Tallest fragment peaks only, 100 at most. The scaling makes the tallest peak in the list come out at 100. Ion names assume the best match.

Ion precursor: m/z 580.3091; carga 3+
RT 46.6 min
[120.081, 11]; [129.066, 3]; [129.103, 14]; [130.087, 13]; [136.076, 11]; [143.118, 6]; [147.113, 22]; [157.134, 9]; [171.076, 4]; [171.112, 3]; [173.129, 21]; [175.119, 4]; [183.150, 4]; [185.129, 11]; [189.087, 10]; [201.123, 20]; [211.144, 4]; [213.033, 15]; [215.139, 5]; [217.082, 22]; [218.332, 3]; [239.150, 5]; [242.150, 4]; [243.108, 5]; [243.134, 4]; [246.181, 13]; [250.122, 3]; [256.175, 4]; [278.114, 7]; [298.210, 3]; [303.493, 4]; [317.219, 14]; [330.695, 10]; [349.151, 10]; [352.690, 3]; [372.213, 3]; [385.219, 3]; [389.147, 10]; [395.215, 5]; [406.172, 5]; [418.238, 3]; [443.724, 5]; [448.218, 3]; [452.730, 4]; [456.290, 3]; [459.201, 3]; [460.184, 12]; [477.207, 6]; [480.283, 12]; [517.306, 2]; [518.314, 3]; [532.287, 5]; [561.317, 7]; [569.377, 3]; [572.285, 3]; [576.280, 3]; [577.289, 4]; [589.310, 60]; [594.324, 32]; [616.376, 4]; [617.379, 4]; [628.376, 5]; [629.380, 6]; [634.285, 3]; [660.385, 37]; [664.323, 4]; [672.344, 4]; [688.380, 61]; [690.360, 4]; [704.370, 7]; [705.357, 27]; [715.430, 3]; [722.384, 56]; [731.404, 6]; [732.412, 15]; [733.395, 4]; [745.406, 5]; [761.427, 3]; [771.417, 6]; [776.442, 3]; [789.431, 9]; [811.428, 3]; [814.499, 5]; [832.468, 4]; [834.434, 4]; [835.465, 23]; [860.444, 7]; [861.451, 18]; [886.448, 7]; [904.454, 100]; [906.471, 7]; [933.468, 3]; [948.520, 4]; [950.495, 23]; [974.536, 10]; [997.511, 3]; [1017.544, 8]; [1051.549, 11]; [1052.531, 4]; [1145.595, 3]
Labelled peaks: b8 904.454, b6 688.380, b5 589.310, y6 722.384, a6 660.385, y5 594.324, y6-NH3 705.357, y8 950.495, y7 835.465, y1 147.113, int(TD) 217.082, int(VT-CO) 173.129, int(VT) 201.123, y3 317.219, y1-H2O 129.103, y1-NH3 130.087, y2 246.181, y4 480.283, immonium F 120.081, immonium Y 136.076, y9 1051.549, int(TD-CO) 189.087, int(NYA) 349.151, b7 789.431, b9 1017.544, a5 561.317, b8-H2O 886.448, int(NY) 278.114, int(QNYA) 477.207, b7-H2O 771.417, int(AV-CO) 143.118, b2-NH3 239.150, b4 532.287, int(QN) 243.108, int(QNY) 406.172, b8-H2O^2+ 443.724, b7^2+ 395.215, b2 256.175, b8^2+ 452.730, int(IQ) 242.150, int(NYAV) 448.218, b5-NH3 572.285, a7 761.427, b10 1145.595, y14-H2O^2+ 811.428, b3 385.219, y8-NH3 933.468, int(AV) 171.112, y7^2+ 418.238
Candidate: VREFGVTDIQNYAVK (confident)
Chemical formula: C78H123N21O24; Monoisotopic mass: 1737.9050 Da; Mass error: +0.3 ppm; Intensity explained: 73%; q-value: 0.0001; Protein: Hsc70Cb, isoform G (Hsp110, M9MSL3); Position in protein: 386-400; Observed mass: 1737.905 Da; Order not shown by the fragments: V1-R2
Probable co-eluting peptide: ALLEDVTIQR, charge 2, m/z 579.33; its peaks: y1 175.119, b2 185.129, y4 517.306, y5 616.376, y6 731.404, y7 860.444

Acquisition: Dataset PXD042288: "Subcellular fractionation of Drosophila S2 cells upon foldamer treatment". Sampled organism(s): Drosophila melanogaster. The study examines how synthetic foldamers that mimic double-stranded DNA affect the chromatin-bound proteome, with a focus on interference with the origin recognition complex. Drosophila cells were grown with 10 µM foldamer or without foldamer for 48 h, then separated into subcellular fractions for proteomic comparison. Recorded for this sample: material: cultured cells; medium: Schneider's Drosophila medium; time: 48 h. The proteins were cleaved with trypsin. Measured on Q Exactive HF (HCD).